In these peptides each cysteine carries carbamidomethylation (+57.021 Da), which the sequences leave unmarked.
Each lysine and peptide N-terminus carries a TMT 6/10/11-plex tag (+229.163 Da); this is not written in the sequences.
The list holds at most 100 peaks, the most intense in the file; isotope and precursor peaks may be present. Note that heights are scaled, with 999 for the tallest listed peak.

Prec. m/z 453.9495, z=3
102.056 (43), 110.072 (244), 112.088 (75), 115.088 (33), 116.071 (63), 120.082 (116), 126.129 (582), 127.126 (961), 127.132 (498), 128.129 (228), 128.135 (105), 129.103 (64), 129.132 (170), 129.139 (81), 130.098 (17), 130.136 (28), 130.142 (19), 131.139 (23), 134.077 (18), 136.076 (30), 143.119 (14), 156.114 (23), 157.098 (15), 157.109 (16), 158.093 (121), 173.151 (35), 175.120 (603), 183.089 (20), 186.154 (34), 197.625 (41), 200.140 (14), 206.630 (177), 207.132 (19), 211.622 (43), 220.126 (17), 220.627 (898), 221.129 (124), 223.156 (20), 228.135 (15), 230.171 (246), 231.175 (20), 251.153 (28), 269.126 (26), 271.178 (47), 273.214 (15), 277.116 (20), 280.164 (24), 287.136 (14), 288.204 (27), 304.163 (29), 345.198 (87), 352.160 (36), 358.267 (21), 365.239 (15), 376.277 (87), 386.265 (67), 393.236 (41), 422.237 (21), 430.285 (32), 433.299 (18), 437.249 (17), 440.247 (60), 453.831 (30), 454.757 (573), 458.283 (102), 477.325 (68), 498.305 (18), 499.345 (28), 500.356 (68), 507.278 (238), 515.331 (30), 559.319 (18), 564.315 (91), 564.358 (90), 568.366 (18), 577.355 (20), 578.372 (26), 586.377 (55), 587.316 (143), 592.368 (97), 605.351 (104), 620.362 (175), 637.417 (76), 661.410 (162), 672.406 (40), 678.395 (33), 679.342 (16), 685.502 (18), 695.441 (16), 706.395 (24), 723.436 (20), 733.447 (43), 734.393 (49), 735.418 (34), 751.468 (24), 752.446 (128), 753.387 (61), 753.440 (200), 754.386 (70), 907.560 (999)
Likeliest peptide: GVLSHHLVIR
Confidence in the match: probable, 90%
Molecular formula: C59[13C]4H107N18[15N]O14 | Matched intensity: 42% | Backbone bonds with an ion: 7 of 9 | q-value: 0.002 | Organism: Cupriavidus necator | Measured neutral mass: 1358.827 Da | Order not fixed by the main ion series: G1-V2, L7-V8
Peaks accounted for: 110.072 [immonium H], 112.088 [immonium R-NH3], 126.129 [reporter], 127.126 [reporter], 127.132 [reporter], 128.129 [reporter], 128.135 [reporter], 129.132 [reporter], 129.139 [reporter], 130.136 [reporter], 130.142 [reporter], 131.139 [reporter], 157.109 [y1-H2O], 158.093 [y1-NH3], 175.120 [y1], 230.171 [whole tag], 231.175 [whole tag M+1], 271.178 [y2-NH3], 288.204 [y2], 358.267 [a2], 386.265 [b2], 499.345 [b3], 500.356 [y4], 568.366 [b4-H2O], 586.377 [b4], 637.417 [y5], 695.441 [a5], 723.436 [b5]

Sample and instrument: Source organism: Cupriavidus necator H16. Digested with trypsin. Spectra were acquired on Q Exactive. Where isotope peaks gave a fragment's charge, it was converted to its singly charged m/z.